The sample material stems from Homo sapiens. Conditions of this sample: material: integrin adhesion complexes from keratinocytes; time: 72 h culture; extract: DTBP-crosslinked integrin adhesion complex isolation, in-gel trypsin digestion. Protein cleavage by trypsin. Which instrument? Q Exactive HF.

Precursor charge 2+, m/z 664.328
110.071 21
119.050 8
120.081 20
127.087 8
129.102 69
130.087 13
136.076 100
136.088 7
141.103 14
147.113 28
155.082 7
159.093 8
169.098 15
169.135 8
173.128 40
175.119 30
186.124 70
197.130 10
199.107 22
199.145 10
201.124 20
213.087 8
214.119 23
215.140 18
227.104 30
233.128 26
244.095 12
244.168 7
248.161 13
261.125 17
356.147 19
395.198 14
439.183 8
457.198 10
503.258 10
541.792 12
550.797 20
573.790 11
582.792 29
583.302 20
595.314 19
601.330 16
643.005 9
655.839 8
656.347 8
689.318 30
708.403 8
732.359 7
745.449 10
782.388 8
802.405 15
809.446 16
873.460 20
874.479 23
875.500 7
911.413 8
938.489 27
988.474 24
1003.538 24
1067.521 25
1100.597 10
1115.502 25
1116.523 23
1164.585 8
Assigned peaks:
* 129.102 = y1-H2O
* 130.087 = y1-NH3
* 136.076 = imm(Y)
* 147.113 = y1
* 233.128 = a2
* 248.161 = y2
* 261.125 = b2
* 356.147 = PEE internal
* 395.198 = y3
* 457.198 = PEET internal
* 550.797 = y10-CH4SO++
* 573.790 = y10-H2O++
* 582.792 = y10++
* 595.314 = y5
* 708.403 = y6
* 745.449 = y7-CH4SO
* 809.446 = y7
* 938.489 = y8
* 1003.538 = y9-CH4SO
* 1067.521 = y9
* 1164.585 = y10
Interpretation: YPEETLSLM[Oxidation]TK
Estimated probability: 99%
Modifications: oxidation on M9
Theoretical neutral mass: 1326.6377 Da
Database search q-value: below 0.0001
Protein match: DNA-dependent protein kinase catalytic subunit (PRKDC, P78527)
Observed mass: 1326.641 Da